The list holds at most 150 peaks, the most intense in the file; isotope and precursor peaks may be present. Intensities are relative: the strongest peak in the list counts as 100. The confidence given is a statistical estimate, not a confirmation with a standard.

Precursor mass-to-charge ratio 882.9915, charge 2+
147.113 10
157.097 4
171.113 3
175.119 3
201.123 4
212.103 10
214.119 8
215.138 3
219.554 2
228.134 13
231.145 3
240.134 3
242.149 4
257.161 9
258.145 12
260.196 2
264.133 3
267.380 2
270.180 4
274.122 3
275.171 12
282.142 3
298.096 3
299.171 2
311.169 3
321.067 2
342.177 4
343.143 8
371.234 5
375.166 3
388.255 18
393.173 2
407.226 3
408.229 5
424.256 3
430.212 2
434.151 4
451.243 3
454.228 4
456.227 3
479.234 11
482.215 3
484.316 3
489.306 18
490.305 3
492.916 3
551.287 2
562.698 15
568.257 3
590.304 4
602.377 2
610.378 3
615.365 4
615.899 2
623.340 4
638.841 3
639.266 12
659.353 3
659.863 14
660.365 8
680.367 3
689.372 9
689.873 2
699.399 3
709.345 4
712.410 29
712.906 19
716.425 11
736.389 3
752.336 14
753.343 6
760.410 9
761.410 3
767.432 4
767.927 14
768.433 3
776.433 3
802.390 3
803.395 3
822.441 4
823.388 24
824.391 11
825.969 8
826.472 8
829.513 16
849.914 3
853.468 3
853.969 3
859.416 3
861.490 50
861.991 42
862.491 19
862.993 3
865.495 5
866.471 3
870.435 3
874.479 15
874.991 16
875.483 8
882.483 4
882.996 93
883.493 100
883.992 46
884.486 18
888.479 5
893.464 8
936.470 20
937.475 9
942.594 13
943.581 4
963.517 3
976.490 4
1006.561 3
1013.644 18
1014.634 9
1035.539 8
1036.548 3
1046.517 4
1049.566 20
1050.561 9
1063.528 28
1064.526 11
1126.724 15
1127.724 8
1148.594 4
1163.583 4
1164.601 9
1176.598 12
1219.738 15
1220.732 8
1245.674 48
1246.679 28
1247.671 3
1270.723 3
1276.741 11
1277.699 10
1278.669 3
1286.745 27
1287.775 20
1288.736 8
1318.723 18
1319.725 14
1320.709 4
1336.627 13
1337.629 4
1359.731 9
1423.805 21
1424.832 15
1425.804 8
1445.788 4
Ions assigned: 147.113 y1 +K, 275.171 y2 +Q, 388.255 y3 +L, 489.306 y4 +T, 602.377 y5 +L, 716.425 y6 +N, 829.513 y7 +L, 942.594 y8 +L, 1013.644 y9 +A, 1126.724 y10 +L, 1286.745 y11 +C(cam), 1423.805 y12 +H, 712.410 y12^2, 776.433 y13^2 +Q, 825.969 y14^2 +V, 214.119 b2 +(carb)-AV, 342.177 b3 +Q, 479.234 b4 +H, 639.266 b5 +C(cam), 823.388 b7 +LA, 936.470 b8 +L, 1049.566 b9 +L, 1163.583 b10 +N, 638.841 b11^2 +L, 689.372 b12^2 +T, 257.161 y2-H2O, 258.145 y2-NH3, 371.234 y3-NH3, 699.399 y6-NH3, 767.432 y13-H2O^2, 767.927 y13-NH3^2, 1359.731 b12-H2O, 680.367 b12-H2O^2, 451.243 a4, 874.479 prec-NH3^2, 882.996 prec^2, 215.138 int LT, 228.134 int VQ, 242.149 int LQ, 274.122 int C(cam)L, 298.096 int HC(cam), 482.215 int HC(cam)LA, 490.305 y4 13C, 689.873 b12^2 13C, 712.906 y12^2 13C, 768.433 y13-NH3^2 13C, 824.391 b7 13C, 826.472 y14^2 13C, 883.493 prec^2 13C, 883.992 prec^2 13C2, 937.475 b8 13C, 1050.561 b9 13C, 1127.724 y10 13C
Top candidate: (carb)-AVQHC(cam)LALLNLTLQK (prob. 0.99)
Chemical formula: C77H133N23O22S
Precursor mass error: -1.8 ppm
Explained intensity: 50%
Backbone bonds with an ion: 14 of 14
From protein: Nuclear pore complex protein Nup205 (NUP205, Q92621)
Residues: 845-859

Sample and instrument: Species of origin: Homo sapiens. Experimental condition: strain: NB4; material: cells; medium: RPMI-1640; method: label-free nanoLC-MS/MS, Q Exactive, Top10 HCD. Cleaved with trypsin. The technique used to fragment the peptides was HCD.